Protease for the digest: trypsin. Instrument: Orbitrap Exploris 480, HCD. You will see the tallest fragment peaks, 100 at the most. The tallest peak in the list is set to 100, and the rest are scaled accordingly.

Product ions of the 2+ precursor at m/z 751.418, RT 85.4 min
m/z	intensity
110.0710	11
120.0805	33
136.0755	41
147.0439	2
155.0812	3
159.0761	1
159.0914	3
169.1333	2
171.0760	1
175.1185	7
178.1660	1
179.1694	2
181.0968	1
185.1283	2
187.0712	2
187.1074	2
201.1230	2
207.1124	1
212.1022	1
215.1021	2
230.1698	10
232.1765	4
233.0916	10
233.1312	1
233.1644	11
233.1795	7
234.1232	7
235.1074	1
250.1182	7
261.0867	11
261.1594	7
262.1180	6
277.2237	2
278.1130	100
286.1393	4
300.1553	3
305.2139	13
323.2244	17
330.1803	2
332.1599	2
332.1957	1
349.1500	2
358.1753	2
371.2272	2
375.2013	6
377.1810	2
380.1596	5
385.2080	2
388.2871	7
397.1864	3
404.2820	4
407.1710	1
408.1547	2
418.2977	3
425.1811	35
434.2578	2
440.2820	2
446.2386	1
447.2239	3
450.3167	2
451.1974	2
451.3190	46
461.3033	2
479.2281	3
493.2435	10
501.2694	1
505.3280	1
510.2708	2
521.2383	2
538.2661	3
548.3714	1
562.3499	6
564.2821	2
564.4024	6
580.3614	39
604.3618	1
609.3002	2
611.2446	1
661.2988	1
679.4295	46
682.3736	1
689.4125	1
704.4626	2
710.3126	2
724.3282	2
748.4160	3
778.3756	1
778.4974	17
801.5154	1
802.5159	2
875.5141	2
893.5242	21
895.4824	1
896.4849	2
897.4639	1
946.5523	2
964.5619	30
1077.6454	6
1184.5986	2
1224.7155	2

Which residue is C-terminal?
Lysine (K).

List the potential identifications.
YNFIADVVEK[+304.2071]
How sure: 90%
Could also be: none in contention

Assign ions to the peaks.
451.32 [y1], 580.36 [y2], 679.43 [y3], 778.50 [y4], 893.52 [y5], 964.56 [y6], 1077.65 [y7], 1224.72 [y8], 278.11 [b2], 425.18 [b3], 538.27 [b4], 609.30 [b5], 724.33 [b6], 562.35 [y2-H2O], 875.51 [y5-H2O], 946.55 [y6-H2O], 261.09 [b2-NH3], 407.17 [b3-H2O], 408.15 [b3-NH3], 521.24 [b4-NH3], 250.12 [a2], 397.19 [a3], 510.27 [a4], 159.08 [int AD-CO], 185.13 [int IA], 187.07 [int AD], 187.11 [int DV-CO], 215.10 [int DV], 233.16 [int FI-CO], 234.12 [int NF-CO], 261.16 [int FI], 262.12 [int NF], 286.14 [int ADV], 300.16 [int IAD], 332.20 [int FIA], 375.20 [int NFI], 385.21 [int ADVV], 446.24 [int NFIA], 447.22 [int FIAD], 120.08 [imm(F)], 136.08 [imm(Y)], 305.21 [intact tag]

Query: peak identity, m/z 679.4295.
Ion y3 is the peak at m/z 679.4295: the last 3 residues (VEK), charge 1+.

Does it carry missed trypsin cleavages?
None.

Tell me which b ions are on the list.
b2, b3, b4, b5 and b6.